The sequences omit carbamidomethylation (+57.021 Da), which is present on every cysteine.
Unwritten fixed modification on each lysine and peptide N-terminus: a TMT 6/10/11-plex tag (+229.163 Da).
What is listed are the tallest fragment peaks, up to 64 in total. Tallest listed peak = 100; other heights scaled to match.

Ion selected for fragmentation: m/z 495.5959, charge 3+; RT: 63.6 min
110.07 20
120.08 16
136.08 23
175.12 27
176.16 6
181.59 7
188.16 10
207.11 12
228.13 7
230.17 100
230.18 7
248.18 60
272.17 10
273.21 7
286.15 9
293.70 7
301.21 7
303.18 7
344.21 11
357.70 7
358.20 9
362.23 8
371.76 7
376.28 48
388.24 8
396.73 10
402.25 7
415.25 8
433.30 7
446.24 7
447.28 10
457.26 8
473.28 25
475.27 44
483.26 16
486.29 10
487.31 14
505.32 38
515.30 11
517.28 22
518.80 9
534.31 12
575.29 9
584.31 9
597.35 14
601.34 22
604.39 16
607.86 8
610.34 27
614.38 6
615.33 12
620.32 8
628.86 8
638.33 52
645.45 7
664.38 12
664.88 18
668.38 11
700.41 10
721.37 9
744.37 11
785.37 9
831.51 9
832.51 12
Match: TGSYM[+15.9949]VQAVQR, 99%
Mods: oxidation on M5
Calculated monoisotopic mass: 1483.7656 Da
Error: +0.2 ppm
Intensity explained: 41%
Cleavages seen: 9 of 10
Stretches of unproven order: T1-G2
Peak annotations:
y1 +R 175.12
y2 +Q 303.18
y3 +V 402.25
y4 +A 473.28
y5 +Q 601.34
y6 +V 700.41
b2 +TG 388.24
b3 +S 475.27
b4 +Y 638.33
b5 +M[+15.9949] 785.37
y2-NH3 286.15
y5-NH3 584.31
b3-H2O 457.26
b4-H2O 620.32
b5-CH4SO 721.37
a3 447.28
a4 610.34
immonium Y 136.08
tag ion 230.17

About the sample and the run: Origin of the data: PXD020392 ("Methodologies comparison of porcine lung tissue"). The sample material stems from Sus scrofa domesticus. Enzyme used for proteolysis: trypsin. The mass spectrometer used was Orbitrap Fusion Lumos, with HCD as the fragmentation method.